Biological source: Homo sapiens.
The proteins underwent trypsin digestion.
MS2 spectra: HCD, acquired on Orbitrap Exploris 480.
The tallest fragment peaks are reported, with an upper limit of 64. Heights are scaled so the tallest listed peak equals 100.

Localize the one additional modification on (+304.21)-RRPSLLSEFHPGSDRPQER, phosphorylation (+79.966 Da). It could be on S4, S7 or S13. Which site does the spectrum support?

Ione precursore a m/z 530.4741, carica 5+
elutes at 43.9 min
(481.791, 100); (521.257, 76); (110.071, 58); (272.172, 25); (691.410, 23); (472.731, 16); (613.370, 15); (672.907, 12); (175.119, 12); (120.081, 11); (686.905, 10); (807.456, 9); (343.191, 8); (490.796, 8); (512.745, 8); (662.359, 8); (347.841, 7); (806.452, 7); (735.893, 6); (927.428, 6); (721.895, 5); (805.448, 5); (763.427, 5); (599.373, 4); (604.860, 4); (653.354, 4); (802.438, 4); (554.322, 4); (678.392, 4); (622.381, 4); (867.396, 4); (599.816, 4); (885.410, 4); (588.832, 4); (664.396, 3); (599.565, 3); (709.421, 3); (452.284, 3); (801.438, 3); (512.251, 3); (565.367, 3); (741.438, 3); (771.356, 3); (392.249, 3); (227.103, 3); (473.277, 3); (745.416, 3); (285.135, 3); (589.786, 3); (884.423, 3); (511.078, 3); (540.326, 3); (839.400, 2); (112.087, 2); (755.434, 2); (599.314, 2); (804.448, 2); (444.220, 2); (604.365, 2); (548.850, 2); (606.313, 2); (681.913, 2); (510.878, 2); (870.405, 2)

With the modification on S4 there is a fit to b6^2+ at 554.322 and y13^2+ at 771.356; with it on S7 there is not. When tested against y8^2+ at 472.731, y9^2+ at 521.257 and b8^2+ at 662.359, the placement at S4 holds and the placement at S13 does not. site: S4 | peptide: (+304.21)-RRPS(+79.97)LLSEFHPGSDRPQER.

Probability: 0.98
Ion assignments:
m/z 521.257: y9^2+
m/z 110.071: imm(H)
m/z 472.731: y8^2+
m/z 613.370: b8-H3PO4^2+
m/z 175.119: y1
m/z 120.081: imm(F)
m/z 686.905: b9-H3PO4^2+
m/z 343.191: y5^2+
m/z 512.745: y9-NH3^2+
m/z 662.359: b8^2+
m/z 347.841: y9^3+
m/z 735.893: b9^2+
m/z 927.428: y8-NH3
m/z 653.354: b8-H2O^2+
m/z 554.322: b6^2+
m/z 588.832: b7-H2O^2+
m/z 512.251: y4-NH3
m/z 771.356: y13^2+
m/z 392.249: b4-H3PO4^2+
m/z 285.135: internal FH
m/z 589.786: y10^2+
m/z 511.078: p-H3PO4^5+ iso1
m/z 112.087: imm(R-NH3)
m/z 755.434: b10-H3PO4^2+
m/z 444.220: y7^2+
m/z 548.850: b7-H3PO4^2+
m/z 510.878: p-H3PO4^5+
m/z 870.405: y7-NH3